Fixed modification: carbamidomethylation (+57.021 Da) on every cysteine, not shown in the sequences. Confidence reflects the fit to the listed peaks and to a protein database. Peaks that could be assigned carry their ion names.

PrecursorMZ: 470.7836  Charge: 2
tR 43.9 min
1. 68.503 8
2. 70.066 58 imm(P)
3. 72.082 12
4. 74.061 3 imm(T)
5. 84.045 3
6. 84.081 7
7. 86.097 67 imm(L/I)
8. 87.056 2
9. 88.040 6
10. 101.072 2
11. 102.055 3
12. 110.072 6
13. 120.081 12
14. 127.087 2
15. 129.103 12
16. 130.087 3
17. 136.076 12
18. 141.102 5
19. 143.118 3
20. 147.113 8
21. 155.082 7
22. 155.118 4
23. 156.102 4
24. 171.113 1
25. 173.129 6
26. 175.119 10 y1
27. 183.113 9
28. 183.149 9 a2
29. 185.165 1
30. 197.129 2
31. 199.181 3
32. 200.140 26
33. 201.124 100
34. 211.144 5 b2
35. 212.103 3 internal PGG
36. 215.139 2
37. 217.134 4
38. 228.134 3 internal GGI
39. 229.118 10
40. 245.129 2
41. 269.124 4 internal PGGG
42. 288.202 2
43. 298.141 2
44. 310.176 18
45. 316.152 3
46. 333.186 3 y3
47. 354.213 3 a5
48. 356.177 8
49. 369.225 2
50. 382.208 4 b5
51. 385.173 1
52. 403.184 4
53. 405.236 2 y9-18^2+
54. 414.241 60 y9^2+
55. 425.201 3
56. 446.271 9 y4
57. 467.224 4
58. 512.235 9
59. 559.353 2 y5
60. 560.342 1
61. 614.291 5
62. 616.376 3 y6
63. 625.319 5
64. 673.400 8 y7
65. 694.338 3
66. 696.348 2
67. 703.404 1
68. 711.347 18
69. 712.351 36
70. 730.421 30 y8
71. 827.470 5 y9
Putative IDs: {"LPGGGILTGR": "99%"}
Mods: none | Molecular formula: C41H73N13O12 | Matched intensity: 41% | Precursor neutral mass: 939.553 Da | Order taken from the database: T8-G9

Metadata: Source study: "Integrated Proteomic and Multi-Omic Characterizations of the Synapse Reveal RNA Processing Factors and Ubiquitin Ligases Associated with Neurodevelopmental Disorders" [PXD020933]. The study covers Homo sapiens and Mus musculus. Conditions of this sample: strain: hiPSC-derived induced neurons; material: induced neurons; time: 3 weeks; extract: postsynaptic density fraction. Digested with trypsin. Acquisition details: instrument Q Exactive, fragmentation HCD.